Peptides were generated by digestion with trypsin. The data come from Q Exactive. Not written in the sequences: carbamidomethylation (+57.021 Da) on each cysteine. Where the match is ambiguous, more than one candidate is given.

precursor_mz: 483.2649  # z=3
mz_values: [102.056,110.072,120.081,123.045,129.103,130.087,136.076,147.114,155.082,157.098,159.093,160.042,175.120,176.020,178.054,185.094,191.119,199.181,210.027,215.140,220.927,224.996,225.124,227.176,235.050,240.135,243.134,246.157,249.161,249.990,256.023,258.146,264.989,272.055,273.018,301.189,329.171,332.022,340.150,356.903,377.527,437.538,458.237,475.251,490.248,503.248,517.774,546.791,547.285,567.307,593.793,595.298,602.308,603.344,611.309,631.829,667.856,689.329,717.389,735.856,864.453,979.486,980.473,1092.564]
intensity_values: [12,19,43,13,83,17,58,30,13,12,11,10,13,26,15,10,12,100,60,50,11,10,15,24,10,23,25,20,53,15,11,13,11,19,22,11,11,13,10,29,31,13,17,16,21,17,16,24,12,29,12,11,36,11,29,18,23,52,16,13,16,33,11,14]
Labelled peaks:
- y1 +K, 147.114
- y4 +AEQ, 475.251
- y5 +K, 603.344
- y6 +N, 717.389
- y7 +F, 864.453
- y8 +D, 979.486
- y8^2+, 490.248
- y9 +L, 1092.564
- y9^2+, 546.791
- y10^2+ +E, 611.309
- y11^2+ +I, 667.856
- b2 +II, 227.176
- y1-H2O, 129.103
- y1-NH3, 130.087
- y2-NH3, 258.146
- y10-H2O^2+, 602.308
- a2, 199.181
- immonium E, 102.056
- immonium F, 120.081
ID: IIELDFNKAEQK, 0.99
Modified residues: none; Formula: C65H106N16O21; Monoisotopic mass: 1446.7718 Da; Precursor mass error: +0.7 ppm; Share of listed intensity explained: 38%